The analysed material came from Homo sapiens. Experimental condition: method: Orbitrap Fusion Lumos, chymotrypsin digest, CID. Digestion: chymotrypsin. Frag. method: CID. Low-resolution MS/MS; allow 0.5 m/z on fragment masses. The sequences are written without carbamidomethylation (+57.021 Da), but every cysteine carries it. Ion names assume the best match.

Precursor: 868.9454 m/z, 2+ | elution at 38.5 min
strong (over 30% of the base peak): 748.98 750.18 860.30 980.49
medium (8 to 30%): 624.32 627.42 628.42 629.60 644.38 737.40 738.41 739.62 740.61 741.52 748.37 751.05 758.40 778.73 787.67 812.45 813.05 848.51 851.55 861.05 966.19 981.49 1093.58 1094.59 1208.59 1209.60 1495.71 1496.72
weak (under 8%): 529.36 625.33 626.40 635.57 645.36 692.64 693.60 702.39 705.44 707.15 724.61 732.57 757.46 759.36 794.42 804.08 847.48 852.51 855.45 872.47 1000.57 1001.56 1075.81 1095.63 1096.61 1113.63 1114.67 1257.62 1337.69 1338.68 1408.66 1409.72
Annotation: 624.32 is y5 | 737.40 is y6 | 980.49 is y8 | 1093.58 is y9 | 1208.59 is y10 | 1337.69 is y11 | 1408.66 is y12 | 1495.71 is y13 | 748.37 is y13++ | 812.45 is y14++ | 529.36 is b5 | 644.38 is b6 | 757.46 is b7 | 872.47 is b8 | 1000.57 is b9 | 1113.63 is b10 | 750.18 is b13++ | 847.48 is y7-H2O | 848.51 is y7-NH3 | 627.42 is b6-NH3 | 855.45 is b8-NH3 | 860.30 is p-H2O++ | 625.33 is y5 iso1 | 628.42 is b6-NH3 iso1 | 645.36 is b6 iso1 | 738.41 is y6 iso1 | 981.49 is y8 iso1 | 1001.56 is b9 iso1 | 1094.59 is y9 iso1 | 1114.67 is b10 iso1 | 1209.60 is y10 iso1 | 1338.68 is y11 iso1 | 1409.72 is y12 iso1
Proposed peptide: IKSAEDLDKLRNDGY
Confidence in the match: 0.99
Could also be: none
Calculated mass: 1735.8741 Da | Intensity explained: 61% | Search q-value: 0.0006 | Stretches of unproven order: R11-D13, G14-Y15